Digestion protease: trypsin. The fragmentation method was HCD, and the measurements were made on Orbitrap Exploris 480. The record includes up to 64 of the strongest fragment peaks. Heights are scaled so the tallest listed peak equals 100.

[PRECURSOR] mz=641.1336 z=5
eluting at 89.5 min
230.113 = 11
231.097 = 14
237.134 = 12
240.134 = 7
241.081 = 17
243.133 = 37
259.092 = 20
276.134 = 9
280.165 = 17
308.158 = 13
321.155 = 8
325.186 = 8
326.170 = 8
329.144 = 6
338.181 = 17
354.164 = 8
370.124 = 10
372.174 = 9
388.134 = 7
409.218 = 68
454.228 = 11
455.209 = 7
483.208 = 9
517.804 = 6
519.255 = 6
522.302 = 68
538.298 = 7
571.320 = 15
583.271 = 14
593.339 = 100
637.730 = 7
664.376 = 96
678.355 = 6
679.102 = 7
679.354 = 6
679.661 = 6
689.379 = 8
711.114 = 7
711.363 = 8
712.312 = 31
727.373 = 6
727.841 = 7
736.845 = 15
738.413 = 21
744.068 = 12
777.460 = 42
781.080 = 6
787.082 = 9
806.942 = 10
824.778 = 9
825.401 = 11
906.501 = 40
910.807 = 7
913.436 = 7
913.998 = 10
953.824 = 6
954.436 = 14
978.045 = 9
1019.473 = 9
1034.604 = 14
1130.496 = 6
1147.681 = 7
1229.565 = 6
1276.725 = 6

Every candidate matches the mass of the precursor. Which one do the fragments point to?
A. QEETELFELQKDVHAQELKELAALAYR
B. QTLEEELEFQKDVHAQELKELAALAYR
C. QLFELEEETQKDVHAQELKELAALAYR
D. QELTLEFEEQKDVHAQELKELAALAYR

Result: B, QTLEEELEFQKDVHAQELKELAALAYR.

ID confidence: 99%
Identified fragments: 230.113: b2, 231.097: int. EE-CO, 237.134: int. VH, 241.081: int. EE-H2O, 243.133: int. LE, 259.092: int. EE, 276.134: int. FQ, 321.155: y2-NH3, 325.186: b3-H2O, 326.170: b3-NH3, 329.144: int. AQE, 338.181: y2, 354.164: int. LEE-H2O, 370.124: int. EEE-H2O, 372.174: int. LEE, 388.134: int. EEE, 409.218: y3, 454.228: b4-H2O, 455.209: b4-NH3, 517.804: y9^2+, 519.255: int. FQKD, 522.302: y4, 538.298: y14^3+, 571.320: y15^3+, 583.271: b5-H2O, 593.339: y5, 637.730: prec-NH3^5+, 664.376: y6, 712.312: b6-H2O, 736.845: b12-H2O^2+, 738.413: y13^2+, 744.068: y19^3+, 777.460: y7, 787.082: y20^3+, 806.942: y14^2+, 824.778: y21^3+, 825.401: b7-H2O, 906.501: y8, 910.807: y23^3+, 913.998: y16^2+, 953.824: y24^3+, 954.436: b8-H2O, 978.045: y17^2+, 1019.473: b17-NH3^2+, 1034.604: y9, 1147.681: y10, 1229.565: b10-H2O, 1276.725: y11